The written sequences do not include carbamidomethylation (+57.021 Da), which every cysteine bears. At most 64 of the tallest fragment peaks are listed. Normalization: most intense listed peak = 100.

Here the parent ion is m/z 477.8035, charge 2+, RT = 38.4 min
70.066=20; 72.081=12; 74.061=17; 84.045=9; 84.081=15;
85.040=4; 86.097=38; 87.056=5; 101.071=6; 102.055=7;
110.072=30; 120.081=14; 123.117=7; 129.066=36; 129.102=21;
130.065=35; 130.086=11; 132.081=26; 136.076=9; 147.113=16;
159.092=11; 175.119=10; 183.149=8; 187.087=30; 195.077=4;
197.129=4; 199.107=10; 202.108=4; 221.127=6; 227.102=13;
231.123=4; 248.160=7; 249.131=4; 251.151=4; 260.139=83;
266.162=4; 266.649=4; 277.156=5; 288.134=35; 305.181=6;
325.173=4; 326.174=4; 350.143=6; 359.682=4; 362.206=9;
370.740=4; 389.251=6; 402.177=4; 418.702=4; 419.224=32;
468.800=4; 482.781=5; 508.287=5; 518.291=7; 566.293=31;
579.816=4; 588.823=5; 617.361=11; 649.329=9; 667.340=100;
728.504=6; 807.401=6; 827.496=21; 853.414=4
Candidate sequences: no confident match

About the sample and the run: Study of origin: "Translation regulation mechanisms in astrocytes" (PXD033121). This one is from Mus musculus. Digestion of the proteins employed trypsin. Mass spectrometer Q Exactive HF, fragmentation HCD.